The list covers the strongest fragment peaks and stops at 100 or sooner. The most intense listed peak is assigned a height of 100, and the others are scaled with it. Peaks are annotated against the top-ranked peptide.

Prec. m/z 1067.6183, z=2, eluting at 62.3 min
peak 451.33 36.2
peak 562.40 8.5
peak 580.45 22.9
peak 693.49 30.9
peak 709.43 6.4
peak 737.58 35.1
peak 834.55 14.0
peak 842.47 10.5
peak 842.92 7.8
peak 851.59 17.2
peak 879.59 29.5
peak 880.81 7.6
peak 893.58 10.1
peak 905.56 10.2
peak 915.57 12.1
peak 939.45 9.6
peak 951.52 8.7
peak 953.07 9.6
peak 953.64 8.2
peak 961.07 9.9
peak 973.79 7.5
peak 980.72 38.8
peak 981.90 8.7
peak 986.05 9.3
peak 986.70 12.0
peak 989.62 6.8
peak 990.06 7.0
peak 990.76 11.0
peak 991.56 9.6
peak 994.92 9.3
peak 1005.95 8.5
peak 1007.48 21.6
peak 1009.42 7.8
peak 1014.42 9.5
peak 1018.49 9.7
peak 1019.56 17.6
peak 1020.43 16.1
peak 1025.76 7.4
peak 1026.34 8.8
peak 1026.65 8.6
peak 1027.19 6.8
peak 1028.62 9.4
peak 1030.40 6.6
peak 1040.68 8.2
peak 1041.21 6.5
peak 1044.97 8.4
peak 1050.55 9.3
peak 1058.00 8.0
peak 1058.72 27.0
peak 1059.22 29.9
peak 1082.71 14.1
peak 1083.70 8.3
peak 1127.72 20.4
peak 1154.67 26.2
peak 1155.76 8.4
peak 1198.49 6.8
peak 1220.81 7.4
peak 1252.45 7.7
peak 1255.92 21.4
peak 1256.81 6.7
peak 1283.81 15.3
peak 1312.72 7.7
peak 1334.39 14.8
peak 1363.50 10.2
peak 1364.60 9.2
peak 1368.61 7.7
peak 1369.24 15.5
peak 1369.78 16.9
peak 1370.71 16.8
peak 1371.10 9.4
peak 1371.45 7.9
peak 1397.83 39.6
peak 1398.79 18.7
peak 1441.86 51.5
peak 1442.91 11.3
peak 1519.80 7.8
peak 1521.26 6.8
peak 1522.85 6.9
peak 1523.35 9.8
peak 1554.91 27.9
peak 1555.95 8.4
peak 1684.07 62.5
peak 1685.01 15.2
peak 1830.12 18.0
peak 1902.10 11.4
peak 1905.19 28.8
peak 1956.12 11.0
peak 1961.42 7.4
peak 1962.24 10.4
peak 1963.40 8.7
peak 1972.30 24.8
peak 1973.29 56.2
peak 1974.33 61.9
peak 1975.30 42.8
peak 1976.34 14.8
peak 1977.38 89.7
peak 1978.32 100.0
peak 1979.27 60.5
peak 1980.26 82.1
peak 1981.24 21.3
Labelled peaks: y1 451.33, y2 580.45, y3 693.49, y5 879.59, y7 1154.67, y8 1283.81, y9 1397.83, b1 737.58, b2 851.59, b3 980.72, b4 1127.72, b5 1255.92, b6 1312.72, b7 1441.86, b8 1554.91, b9 1684.07, y2-H2O 562.40, y6-H2O 989.62, b2-NH3 834.55, precursor-H2O 2+ 1058.72, b3 M+1 981.90, y7 M+1 1155.76, b5 M+1 1256.81, y9 M+1 1398.79, b7 M+1 1442.91, b8 M+1 1555.95, b9 M+1 1685.01
Candidate sequences:
#1 [TMTpro]-K[TMTpro]NEFQGELEK[TMTpro] 99%
Mods: a TMTpro tag on the N-terminus, a TMTpro tag on K1 and a TMTpro tag on K10
Chemical formula: C77[13C]21H159N17[15N]6O28
Backbone bonds with an ion: 9 of 9
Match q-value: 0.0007
Observed mass: 2133.222 Da
Order taken from the database: none

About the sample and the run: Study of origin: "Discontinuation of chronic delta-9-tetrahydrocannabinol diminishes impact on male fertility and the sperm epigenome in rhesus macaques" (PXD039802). The sample originates from Macaca mulatta. Sample conditions: run type: fraction series; material: seminal fluid; mixed conditions: pre-THC, moderate THC, heavy THC and post-discontinuation samples plus pooled reference. Proteins were cut into peptides with trypsin. Spectra were acquired on Orbitrap Fusion. MS2 resolution: low (0.5 m/z tolerance).